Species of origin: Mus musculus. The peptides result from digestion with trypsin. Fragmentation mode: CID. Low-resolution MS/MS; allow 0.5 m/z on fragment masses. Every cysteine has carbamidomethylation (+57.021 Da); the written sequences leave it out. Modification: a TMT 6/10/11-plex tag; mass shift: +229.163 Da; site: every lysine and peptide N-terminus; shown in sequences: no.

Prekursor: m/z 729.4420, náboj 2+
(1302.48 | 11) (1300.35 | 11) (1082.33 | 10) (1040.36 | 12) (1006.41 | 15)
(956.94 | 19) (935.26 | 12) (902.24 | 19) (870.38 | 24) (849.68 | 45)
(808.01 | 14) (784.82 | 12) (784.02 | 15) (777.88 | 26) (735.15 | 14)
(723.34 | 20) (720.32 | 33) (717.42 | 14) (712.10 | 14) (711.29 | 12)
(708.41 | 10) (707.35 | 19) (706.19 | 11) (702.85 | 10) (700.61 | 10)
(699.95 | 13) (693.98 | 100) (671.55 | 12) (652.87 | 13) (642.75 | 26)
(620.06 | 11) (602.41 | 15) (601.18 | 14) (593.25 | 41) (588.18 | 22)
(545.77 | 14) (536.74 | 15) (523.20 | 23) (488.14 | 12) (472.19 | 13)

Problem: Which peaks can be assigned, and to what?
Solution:
m/z 523.20: y_2
m/z 723.34: y_4
m/z 870.38: y_5
m/z 1040.36: y_7
m/z 588.18: b_4
m/z 735.15: b_5
m/z 935.26: b_7
m/z 1082.33: b_8
m/z 707.35: a_5
m/z 720.32: prec-H2O++

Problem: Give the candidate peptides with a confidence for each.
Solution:
* STGIFSIFK (0.99)

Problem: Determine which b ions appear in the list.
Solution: b4, b5, b7 and b8.

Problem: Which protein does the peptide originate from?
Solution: Maestro heat-like repeat-containing protein family member 1 (Mroh1, E0CZ22), residues 717 to 725.